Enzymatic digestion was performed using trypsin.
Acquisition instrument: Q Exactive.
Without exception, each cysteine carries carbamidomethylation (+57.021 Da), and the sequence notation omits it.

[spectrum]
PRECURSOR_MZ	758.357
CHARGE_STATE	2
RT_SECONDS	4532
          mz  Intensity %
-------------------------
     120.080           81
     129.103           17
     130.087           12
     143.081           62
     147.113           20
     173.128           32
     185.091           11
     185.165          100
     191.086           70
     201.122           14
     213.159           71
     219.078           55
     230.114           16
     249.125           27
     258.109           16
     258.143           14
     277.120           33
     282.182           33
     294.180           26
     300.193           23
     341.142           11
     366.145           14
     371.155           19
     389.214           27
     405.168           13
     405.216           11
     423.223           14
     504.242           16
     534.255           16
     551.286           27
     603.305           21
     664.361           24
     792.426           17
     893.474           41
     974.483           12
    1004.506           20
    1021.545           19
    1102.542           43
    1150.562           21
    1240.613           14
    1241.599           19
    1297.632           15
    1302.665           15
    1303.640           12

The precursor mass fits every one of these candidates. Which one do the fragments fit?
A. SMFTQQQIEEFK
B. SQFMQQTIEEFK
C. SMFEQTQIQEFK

Chosen: C (SMFEQTQIQEFK).

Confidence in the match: confident, 99%
Peaks accounted for: F immonium 120.080 | y1-H2O 129.103 | y1-NH3 130.087 | y1 147.113 | a2 191.086 | b2 219.078 | int. QT 230.114 | int. FE-CO 249.125 | int. EQ 258.109 | int. FE 277.120 | y2 294.180 | b3 366.145 | y3-H2O 405.216 | y3 423.223 | y4-NH3 534.255 | y4 551.286 | y5 664.361 | y6 792.426 | y7 893.474 | y8-NH3 1004.506 | y8 1021.545 | y9 1150.562 | y10 1297.632